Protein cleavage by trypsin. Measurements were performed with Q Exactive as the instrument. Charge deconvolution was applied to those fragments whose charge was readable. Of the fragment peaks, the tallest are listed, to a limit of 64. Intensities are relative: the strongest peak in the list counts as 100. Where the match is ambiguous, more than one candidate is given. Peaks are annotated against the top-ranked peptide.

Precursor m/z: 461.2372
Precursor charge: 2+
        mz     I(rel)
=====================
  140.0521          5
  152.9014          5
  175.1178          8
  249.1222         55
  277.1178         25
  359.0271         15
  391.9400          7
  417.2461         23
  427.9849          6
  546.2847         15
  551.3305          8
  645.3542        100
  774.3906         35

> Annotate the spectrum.
175.1178 [y1 +R] | 417.2461 [y3 +LE] | 546.2847 [y4 +E] | 645.3542 [y5 +V] | 774.3906 [y6 +E] | 277.1178 [b2 +FE] | 249.1222 [a2]

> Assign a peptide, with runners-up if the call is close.
FEVELER 0.99

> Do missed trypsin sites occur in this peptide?
It has none.

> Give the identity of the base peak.
The signal at m/z 645.3542 corresponds to y5, namely the last 5 residues (VELER), charge 1+.

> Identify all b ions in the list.
b2.